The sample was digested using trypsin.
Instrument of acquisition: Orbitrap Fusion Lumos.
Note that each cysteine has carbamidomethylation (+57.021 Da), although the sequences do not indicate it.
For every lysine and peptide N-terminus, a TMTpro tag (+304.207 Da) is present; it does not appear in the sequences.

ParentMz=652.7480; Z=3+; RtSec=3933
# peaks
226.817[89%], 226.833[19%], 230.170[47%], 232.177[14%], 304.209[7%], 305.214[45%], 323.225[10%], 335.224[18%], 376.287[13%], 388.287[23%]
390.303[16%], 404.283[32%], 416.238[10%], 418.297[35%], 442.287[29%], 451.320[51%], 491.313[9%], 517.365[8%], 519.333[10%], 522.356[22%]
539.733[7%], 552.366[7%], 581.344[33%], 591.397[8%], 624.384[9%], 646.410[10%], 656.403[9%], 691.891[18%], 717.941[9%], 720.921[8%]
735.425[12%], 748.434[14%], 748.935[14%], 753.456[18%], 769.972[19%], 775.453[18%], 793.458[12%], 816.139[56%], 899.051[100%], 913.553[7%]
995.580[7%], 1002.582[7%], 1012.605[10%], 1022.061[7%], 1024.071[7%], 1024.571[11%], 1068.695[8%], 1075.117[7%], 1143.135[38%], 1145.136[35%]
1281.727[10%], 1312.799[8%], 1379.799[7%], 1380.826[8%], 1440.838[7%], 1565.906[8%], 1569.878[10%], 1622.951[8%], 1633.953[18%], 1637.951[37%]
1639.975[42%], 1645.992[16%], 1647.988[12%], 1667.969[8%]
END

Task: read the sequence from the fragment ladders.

A precursor at m/z 652.7480 with charge 3+ means a neutral mass of 1955.222 Da.

Starting from water plus a proton (19.018), the y series reads from the C-terminus:
y1 451.320: +432.302 = K(+304.21)
y2 522.356: +71.036 = A
y4 1068.695: +546.339 = maybe K(+304.21) + N; order not shown
Taking the last y ion from MH+ leaves 887.53 = a stretch of undetermined residues

b ions: N-terminus first, starting mass one proton (1.007):
b1 418.297: +417.290 = L/I with the terminal +304.21
b2 517.365: +99.068 = V
b3 646.410: +129.045 = E
b4 775.453: +129.043 = E
b6 1002.582: +227.129 = maybe A + R, or L/I + N, or Q + V; order not shown
Spacing between the final b ion and MH+ minus water: 935.64 = a stretch of undetermined residues

b 775.453 plus y 1068.695 differs from the neutral mass plus two protons by 113.09 = L/I
b 1002.582 plus y 1068.695 differs from the neutral mass plus two protons by 114.04 = N
b 1002.582 plus y 522.356 differs from the neutral mass plus two protons by 432.30 = K(+304.21)

The spectrum matches IVEELNKAK, whose calculated mass is 1955.224 Da. Caveat: nothing in these steps tells L from I.

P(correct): 0.99
Interpreted peaks:
- y1, 451.32
- y2, 522.36
- y4, 1068.70
- y5 2+, 591.40
- y8 2+, 769.97
- b1, 418.30
- b2, 517.37
- b3, 646.41
- b4, 775.45
- b6, 1002.58
- b7 2+, 717.94
- b8 2+, 753.46
- a1, 390.30
- tag ion, 305.21